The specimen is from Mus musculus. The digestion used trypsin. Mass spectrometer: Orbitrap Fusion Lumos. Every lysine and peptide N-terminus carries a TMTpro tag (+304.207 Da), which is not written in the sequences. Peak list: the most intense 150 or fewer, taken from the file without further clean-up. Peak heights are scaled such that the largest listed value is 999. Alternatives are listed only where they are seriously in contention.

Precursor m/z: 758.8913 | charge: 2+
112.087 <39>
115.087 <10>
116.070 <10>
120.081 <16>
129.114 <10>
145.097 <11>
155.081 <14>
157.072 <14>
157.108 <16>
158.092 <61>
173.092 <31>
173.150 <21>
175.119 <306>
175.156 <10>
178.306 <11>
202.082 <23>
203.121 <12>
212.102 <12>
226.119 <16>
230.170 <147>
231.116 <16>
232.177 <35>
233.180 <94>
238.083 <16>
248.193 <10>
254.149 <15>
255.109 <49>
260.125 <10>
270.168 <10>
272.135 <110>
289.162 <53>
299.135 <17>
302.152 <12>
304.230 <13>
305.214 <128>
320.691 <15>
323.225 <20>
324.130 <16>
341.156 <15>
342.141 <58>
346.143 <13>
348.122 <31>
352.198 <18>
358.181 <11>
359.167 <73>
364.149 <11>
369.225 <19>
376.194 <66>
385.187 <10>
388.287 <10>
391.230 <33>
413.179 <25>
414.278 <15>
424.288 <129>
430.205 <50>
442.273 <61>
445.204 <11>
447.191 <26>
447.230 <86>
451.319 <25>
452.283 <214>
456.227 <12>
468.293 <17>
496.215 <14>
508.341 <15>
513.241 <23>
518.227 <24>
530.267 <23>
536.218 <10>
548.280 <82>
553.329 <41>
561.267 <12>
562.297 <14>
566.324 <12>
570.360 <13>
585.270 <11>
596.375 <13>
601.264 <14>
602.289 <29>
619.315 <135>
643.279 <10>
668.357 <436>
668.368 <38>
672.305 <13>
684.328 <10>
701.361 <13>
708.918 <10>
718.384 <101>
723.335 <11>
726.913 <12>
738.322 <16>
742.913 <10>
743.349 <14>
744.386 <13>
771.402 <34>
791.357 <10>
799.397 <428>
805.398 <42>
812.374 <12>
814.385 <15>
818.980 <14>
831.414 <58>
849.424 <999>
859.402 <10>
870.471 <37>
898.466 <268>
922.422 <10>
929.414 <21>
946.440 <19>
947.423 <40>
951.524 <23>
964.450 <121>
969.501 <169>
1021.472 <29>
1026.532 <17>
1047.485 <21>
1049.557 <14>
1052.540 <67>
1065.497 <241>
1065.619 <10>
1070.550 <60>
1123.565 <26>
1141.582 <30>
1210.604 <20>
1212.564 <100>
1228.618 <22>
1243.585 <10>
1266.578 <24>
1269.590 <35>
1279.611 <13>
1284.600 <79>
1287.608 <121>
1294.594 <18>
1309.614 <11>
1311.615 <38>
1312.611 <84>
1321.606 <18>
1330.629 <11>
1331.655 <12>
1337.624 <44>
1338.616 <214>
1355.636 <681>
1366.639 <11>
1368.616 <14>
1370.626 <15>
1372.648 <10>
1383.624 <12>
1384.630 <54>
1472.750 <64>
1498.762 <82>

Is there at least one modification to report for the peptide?
None.

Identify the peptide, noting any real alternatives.
FTDMVATASNR, 0.99

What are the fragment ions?
175.119 [y1] | 289.162 [y2] | 376.194 [y3] | 447.230 [y4] | 548.280 [y5] | 619.315 [y6] | 718.384 [y7] | 849.424 [y8] | 964.450 [y9] | 1065.497 [y10] | 452.283 [b1] | 553.329 [b2] | 668.357 [b3] | 799.397 [b4] | 898.466 [b5] | 969.501 [b6] | 1070.550 [b7] | 1141.582 [b8] | 1228.618 [b9] | 157.108 [y1-18] | 158.092 [y1-17] | 272.135 [y2-17] | 358.181 [y3-18] | 359.167 [y3-17] | 430.205 [y4-17] | 530.267 [y5-18] | 602.289 [y6-17] | 701.361 [y7-17] | 831.414 [y8-18] | 946.440 [y9-18] | 947.423 [y9-17] | 1047.485 [y10-18] | 1052.540 [b7-18] | 1210.604 [b9-18] | 424.288 [a1] | 771.402 [a4] | 870.471 [a5] | 145.097 [int AT-28] | 155.081 [int AT-18] | 173.092 [int AT] | 202.082 [int SN] | 203.121 [int MV-28] | 231.116 [int MV] | 260.125 [int TAS] | 302.152 [int MVA] | 346.143 [int DMV] | 348.122 [int TDM] | 447.191 [int TDMV] | 112.087 [imm. R-17] | 120.081 [imm. F] | 129.114 [imm. R] | 305.214 [intact tag]

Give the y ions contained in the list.
y1, y2, y3, y4, y5, y6, y7, y8, y9 and y10.

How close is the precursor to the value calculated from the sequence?
The theoretical value, m/z 758.8911, yields a relative error of +0.3 ppm.